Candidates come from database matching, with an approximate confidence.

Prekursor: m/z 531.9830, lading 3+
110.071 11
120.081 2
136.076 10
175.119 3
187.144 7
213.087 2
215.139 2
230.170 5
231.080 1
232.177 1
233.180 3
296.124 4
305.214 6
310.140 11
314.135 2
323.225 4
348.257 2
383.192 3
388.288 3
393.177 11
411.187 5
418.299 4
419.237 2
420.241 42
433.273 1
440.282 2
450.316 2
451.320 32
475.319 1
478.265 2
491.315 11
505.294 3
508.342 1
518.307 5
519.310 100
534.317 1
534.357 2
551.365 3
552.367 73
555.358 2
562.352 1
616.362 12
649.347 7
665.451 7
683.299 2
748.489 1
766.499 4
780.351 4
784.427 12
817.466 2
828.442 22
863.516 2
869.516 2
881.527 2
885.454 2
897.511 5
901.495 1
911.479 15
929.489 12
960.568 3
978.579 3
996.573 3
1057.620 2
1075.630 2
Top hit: (tmtpro)-DVPPDTITK(tmtpro)
Certainty: 99%
Modified residues: a TMTpro tag on the N-terminus and a TMTpro tag on K9; Formula: C59[13C]14H122N12[15N]4O22; Calculated mass: 1592.9271 Da; Precursor error: +0.1 ppm; Intensity explained: 75%; Backbone bonds with an ion: 8 of 8; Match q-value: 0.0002; Order not shown by the fragments: none
What each peak is:
* 519.310 = b2
* 552.367 = y2
* 420.241 = b1
* 451.320 = y1
* 828.442 = b5
* 911.479 = b6-H2O
* 616.362 = b3
* 929.489 = b6
* 491.315 = a2
* 310.140 = internal PPD
* 187.144 = internal TI-CO
* 665.451 = y3
* 305.214 = cleaved tag
* 411.187 = internal PPDT
* 296.124 = internal PDT-H2O
* 766.499 = y4
* 960.568 = y6-H2O
* 978.579 = y6
* 314.135 = internal PDT
* 213.087 = internal PD
* 881.527 = y5
* 534.357 = y2-H2O
* 1075.630 = y7
* 215.139 = internal TI
* 1057.620 = y7-H2O
* 863.516 = y5-H2O
* 901.495 = a6
* 748.489 = y4-H2O

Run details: The sample originates from Rattus norvegicus. Sample details: material: hippocampus; time: aged (70 weeks old at start); tmt mix: ethanol gavage and water gavage rats; fraction: 20. enzyme=trypsin. Instrument | Q Exactive HF.